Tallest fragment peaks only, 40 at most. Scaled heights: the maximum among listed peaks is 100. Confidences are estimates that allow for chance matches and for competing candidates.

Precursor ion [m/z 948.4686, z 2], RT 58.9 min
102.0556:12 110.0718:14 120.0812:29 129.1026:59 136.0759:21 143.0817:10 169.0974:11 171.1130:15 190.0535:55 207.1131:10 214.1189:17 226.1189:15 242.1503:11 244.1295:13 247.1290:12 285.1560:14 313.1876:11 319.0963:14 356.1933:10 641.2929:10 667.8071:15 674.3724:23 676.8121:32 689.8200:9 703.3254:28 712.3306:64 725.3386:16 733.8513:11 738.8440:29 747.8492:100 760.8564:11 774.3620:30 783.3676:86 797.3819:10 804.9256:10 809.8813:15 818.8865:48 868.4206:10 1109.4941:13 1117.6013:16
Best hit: [Acetyl]-M[Oxidation]EPLHKDAETAAAAAAVAA
Posterior probability: 0.99
Chemical formula: C80H130N22O29S
Monoisotopic mass: 1894.9095 Da
Mass error: +6.9 ppm
Bond coverage: 10 of 18
From protein: Protein stum homolog (Stum, Q0VBF8)
Residues: 1-19
Taxon: Mus musculus
Measured neutral mass: 1894.923 Da
Order not shown by the fragments: P3-E9, T10-A11
Fragment ions:
immonium E: 102.0556
immonium H: 110.0718
y2-H2O: 143.0817
internal-AV: 171.1130
b1: 190.0535
internal-AAA: 214.1189
y3-H2O: 242.1503
internal-KD: 244.1295
internal-AAAA: 285.1560
y4-H2O: 313.1876
b2: 319.0963
b11++: 641.2929
b12-H2O++: 667.8071
b12++: 676.8121
b13-H2O++: 703.3254
b13++: 712.3306
b14-H2O++: 738.8440
b14++: 747.8492
b15-H2O++: 774.3620
b15++: 783.3676
b16-H2O++: 809.8813
b16++: 818.8865
b17++: 868.4206
b9: 1109.4941

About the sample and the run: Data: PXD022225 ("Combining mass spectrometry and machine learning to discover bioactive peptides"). The sample analysed here came from Mus musculus. Prep note: protease digestion skipped. Fragmentation = HCD.